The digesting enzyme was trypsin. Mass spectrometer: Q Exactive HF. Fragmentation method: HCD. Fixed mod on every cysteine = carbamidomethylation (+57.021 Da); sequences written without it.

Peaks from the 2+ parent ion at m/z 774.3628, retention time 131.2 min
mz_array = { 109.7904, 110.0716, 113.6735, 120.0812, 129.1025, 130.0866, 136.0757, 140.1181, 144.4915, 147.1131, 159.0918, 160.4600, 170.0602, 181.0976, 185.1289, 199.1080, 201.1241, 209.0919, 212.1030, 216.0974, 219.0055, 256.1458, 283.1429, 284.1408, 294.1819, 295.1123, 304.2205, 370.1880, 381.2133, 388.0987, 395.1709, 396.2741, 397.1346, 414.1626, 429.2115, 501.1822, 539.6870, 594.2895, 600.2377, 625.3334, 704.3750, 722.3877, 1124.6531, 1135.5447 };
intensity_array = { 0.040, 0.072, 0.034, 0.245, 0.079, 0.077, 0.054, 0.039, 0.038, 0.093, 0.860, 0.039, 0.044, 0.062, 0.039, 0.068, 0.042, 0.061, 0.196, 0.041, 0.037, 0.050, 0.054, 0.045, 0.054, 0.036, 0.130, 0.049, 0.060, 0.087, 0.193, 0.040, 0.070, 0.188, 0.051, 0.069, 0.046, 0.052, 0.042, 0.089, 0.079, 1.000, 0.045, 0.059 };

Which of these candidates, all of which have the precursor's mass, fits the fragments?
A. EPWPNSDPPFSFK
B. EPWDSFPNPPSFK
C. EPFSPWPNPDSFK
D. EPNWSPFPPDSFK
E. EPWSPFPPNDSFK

The peptide is EPWPNSDPPFSFK (A).

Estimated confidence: 99%
Labelled peaks:
- 120.0812: immonium F
- 129.1025: y1-H2O
- 130.0866: y1-NH3
- 147.1131: y1
- 159.0918: immonium W
- 199.1080: a2
- 209.0919: b2-H2O
- 212.1030: int. PN
- 256.1458: int. PW-CO
- 284.1408: int. PW
- 294.1819: y2
- 381.2133: y3
- 395.1709: b3-H2O
- 414.1626: int. PNSD
- 429.2115: int. PPFS
- 625.3334: y5
- 704.3750: y6-H2O
- 722.3877: y6
- 1135.5447: y10